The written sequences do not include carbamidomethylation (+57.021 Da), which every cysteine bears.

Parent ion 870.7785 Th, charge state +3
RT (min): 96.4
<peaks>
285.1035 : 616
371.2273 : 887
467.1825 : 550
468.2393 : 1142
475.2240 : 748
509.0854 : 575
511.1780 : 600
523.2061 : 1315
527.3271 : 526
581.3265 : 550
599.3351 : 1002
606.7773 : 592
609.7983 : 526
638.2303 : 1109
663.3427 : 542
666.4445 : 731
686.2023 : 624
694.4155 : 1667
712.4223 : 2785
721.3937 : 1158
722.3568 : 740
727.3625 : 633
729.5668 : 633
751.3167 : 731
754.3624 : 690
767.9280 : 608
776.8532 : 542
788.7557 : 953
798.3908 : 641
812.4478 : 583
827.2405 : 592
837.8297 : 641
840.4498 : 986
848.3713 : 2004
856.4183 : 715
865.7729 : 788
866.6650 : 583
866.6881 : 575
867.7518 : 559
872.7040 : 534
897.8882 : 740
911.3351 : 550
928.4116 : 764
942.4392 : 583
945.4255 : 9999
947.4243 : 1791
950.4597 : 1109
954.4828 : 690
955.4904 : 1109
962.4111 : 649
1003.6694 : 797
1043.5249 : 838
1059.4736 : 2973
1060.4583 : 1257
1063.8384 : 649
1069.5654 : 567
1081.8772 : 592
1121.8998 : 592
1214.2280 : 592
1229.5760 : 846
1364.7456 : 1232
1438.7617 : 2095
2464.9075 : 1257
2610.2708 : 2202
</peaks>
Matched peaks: 523.2061 y4 | 638.2303 y5 +D | 751.3167 y6 +L | 848.3713 y7 +P | 945.4255 y8 +P | 1059.4736 y9 +N | 1229.5760 y11 +GL | 722.3568 y13 2+ +TL | 371.2273 b4 | 599.3351 b6 +DL | 712.4223 b7 +L | 1438.7617 b15 | 928.4116 y8-NH3 | 606.7773 y11-NH3 2+ | 468.2393 b5-H2O | 581.3265 b6-H2O | 694.4155 b7-H2O
Assignment: ISIGDLLPDSGVTLGLNPPLDGCMR 99%
Modified residues: only the fixed ones; Formula: C112H188N30O37S2; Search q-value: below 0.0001

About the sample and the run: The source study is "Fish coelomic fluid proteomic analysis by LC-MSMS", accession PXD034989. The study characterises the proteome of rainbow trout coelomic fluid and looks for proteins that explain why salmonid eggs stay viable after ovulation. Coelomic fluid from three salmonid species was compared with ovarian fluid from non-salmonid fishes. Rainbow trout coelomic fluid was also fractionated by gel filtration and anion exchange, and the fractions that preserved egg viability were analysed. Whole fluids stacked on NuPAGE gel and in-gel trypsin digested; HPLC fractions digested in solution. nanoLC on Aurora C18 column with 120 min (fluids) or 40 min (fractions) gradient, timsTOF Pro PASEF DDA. Peptides were produced with trypsin as the protease. Mass spectrometer used: timsTOF Pro.